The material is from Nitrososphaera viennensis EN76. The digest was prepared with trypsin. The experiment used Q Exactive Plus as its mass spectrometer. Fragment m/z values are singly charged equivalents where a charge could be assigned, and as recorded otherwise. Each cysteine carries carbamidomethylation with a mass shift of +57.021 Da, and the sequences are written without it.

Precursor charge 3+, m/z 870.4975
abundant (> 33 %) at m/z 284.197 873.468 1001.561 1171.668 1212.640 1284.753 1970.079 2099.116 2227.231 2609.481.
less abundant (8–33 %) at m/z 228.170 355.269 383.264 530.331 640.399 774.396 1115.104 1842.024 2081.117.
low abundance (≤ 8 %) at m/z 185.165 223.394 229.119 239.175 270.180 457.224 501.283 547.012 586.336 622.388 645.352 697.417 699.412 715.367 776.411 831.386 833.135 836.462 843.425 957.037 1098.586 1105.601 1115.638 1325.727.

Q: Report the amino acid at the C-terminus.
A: That is arginine (R).

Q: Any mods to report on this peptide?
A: No, none.

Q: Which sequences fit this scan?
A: IGLVKEGATLDDILGLKVEDLLER [0.99]

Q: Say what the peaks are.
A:
228.170 int(VK)
229.119 int(LD)
270.180 int(GLV)
284.197 b3
355.269 a4
383.264 b4
501.283 y8++
530.331 y4
586.336 y10++
622.388 b6-H2O
640.399 b6
645.352 y5
697.417 b7
699.412 y12++
774.396 y6
873.468 y7
957.037 y17++
1001.561 y8
1105.601 y20-NH3++
1171.668 y10
1212.640 b12
1284.753 y11
1325.727 b13
1842.024 y16
1970.079 y18
2081.117 y19-H2O
2099.116 y19
2227.231 y20
2609.481 precursor